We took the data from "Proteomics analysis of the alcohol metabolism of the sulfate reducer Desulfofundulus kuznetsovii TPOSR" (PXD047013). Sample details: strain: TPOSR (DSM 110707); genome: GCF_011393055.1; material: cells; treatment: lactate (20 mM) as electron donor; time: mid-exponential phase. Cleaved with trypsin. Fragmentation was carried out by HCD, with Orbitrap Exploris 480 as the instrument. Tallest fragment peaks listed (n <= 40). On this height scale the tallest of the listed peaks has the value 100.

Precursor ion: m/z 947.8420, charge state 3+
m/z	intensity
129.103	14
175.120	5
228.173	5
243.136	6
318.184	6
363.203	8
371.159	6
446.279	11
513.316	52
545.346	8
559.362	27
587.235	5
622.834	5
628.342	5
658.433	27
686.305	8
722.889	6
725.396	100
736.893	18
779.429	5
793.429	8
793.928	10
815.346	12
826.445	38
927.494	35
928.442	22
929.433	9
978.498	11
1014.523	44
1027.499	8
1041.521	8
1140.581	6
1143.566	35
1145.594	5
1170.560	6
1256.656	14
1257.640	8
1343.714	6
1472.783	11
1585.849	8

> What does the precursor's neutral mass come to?
Evaluating 3 × (m/z − 1.00728) gives 2840.504 Da.

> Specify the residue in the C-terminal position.
R = arginine.

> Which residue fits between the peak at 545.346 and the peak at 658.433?
The step is 113.087; leucine or isoleucine (L/I) has residue mass 113.084 and matches it.

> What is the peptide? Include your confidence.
{"VKVAFLPTGDSEVELLESTTPDGPIAR": 0.99}

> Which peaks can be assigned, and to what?
y1 +R 175.120; y5 513.316; y6 +D 628.342; y7 +P 725.396; y7++ 363.203; y8 +T 826.445; y9 +T 927.494; y10 +S 1014.523; y11 +E 1143.566; y12 +L 1256.656; b2 +VK 228.173; b5 +VAF 545.346; b6 +L 658.433; b12++ 622.834; b13 +V 1343.714; b14 +E 1472.783; b14++ 736.893; b15 +L 1585.849; b15++ 793.429; y22-NH3++ 1140.581; internal EL 243.136; internal VAF 318.184; internal PTGD 371.159; internal KVAF 446.279; internal PTGDSE 587.235; b15++ 13C 793.928

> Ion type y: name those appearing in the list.
y1, y5, y6, y7, y8, y9, y10, y11 and y12.

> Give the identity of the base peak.
The ion observed at m/z 725.396 is y7. It represents the last 7 residues (PDGPIAR), charge 1+.

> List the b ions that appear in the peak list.
b2, b5, b6, b12, b13, b14 and b15.